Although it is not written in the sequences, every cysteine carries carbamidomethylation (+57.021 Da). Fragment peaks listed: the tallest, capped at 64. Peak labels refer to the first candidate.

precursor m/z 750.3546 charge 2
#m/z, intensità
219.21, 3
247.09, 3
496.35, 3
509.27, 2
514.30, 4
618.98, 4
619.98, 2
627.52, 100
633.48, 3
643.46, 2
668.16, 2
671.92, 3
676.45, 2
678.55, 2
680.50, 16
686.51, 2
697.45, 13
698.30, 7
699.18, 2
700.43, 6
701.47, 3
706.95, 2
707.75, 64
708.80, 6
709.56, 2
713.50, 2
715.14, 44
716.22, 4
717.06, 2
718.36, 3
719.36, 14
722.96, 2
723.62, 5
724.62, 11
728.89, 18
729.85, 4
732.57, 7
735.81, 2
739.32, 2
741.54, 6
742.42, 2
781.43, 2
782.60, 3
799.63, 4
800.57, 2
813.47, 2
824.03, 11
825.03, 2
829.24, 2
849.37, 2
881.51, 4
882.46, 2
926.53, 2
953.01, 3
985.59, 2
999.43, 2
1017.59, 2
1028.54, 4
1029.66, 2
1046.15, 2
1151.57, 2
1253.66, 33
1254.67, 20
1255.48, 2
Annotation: [(627.52, "y(11)++"), (1253.66, "y(11)"), (1254.67, "y(11) isotope"), (741.54, "prec-H2O++"), (1028.54, "y(9)"), (881.51, "y(8)"), (247.09, "b(2)"), (496.35, "y(4)"), (219.21, "a(2)"), (1029.66, "y(9) isotope"), (882.46, "y(8) isotope"), (1151.57, "b(10)")]
Likeliest peptide: M(ox)VPQFENAAFAMK
How sure: firm, 99%
Mods: oxidation on M1
Calculated monoisotopic mass: 1498.6949 Da
Matched intensity: 37%
Bonds covered: 5 of 12
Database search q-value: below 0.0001

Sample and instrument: Organism(s): Eubacterium limosum. Conditions of this sample: strain: ATCC 8486; material: cells; medium: defined medium with 50 mM proline betaine; treatment: growth substrate proline betaine. Proteins were digested with trypsin. Data acquired on Orbitrap Fusion. The fragment scans are low resolution (about ±0.5 m/z).